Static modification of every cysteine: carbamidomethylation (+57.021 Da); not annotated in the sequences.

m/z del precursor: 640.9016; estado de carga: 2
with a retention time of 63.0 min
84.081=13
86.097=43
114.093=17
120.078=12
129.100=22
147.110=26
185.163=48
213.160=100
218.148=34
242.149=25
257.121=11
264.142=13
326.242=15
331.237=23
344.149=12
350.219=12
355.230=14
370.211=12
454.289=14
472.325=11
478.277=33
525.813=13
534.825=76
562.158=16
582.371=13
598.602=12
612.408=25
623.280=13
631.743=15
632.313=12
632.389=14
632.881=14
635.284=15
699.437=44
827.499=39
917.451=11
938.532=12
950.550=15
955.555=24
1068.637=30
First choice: VLLQQSPLALAK
Confidence in the match: 99%
PTMs: none
Formula: C59H105N15O16
Calculated mass: 1279.7864 Da
Error: +1.8 ppm
Explained intensity: 79%
Backbone bonds with an ion: 8 of 11
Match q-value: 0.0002
Observed mass: 1279.789 Da
Residues the ladder does not order: V1-L2, P7-A9
Fragment ions: 147.110 is y1; 218.148 is y2; 331.237 is y3; 612.408 is y6; 699.437 is y7; 350.219 is y7++; 827.499 is y8; 955.555 is y9; 478.277 is y9++; 1068.637 is y10; 534.825 is y10++; 213.160 is b2; 326.242 is b3; 582.371 is b5; 950.550 is b9; 129.100 is y1-H2O; 938.532 is y9-NH3; 525.813 is y10-H2O++; 185.163 is a2; 632.389 is prec-NH3++; 242.149 is internal LQ; 257.121 is internal QQ; 355.230 is internal LLQ; 84.081 is imm. K-NH3; 86.097 is imm. L/I

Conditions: Source species: Morus alba. Sample details: material: suspension culture cells; extract: total protein, phenol extraction, tryptic digest; treatment: control (unelicited); time: 24 h. Proteins were digested with trypsin. Instrument: 6550 iFunnel Q-TOF LC/MS, CID.